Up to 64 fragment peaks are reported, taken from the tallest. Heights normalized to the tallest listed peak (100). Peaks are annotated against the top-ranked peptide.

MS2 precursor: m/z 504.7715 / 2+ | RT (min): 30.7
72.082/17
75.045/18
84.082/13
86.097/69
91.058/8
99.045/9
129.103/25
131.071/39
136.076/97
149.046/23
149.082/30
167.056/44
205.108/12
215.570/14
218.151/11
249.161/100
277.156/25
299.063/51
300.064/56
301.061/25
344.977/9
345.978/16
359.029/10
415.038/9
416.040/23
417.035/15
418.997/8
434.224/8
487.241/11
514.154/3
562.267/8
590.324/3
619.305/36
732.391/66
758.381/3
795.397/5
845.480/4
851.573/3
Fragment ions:
- Imm-K-NH3, 84.082
- Imm-L/I, 86.097
- y1-H2O, 129.103
- Imm-Y, 136.076
- y2, 218.151
- a2, 249.161
- b2, 277.156
- y4, 434.224
- y6, 619.305
- y7, 732.391
- y8, 845.480
Best candidate: YIIGQSEAK (prob. 99%)
PTMs: none
Elemental formula: C45H73N11O15
Intensity explained: 49%
Backbone bonds with an ion: 5 of 8
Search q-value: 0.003
Taxon: Plasmodium falciparum
Precursor neutral mass: 1007.528 Da

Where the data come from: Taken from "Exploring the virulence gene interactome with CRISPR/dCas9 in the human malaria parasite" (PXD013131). The sample derives from Plasmodium falciparum 3D7. The enzyme used for digestion was trypsin. Peptides were fragmented with HCD and the spectra were recorded on Q Exactive HF-X.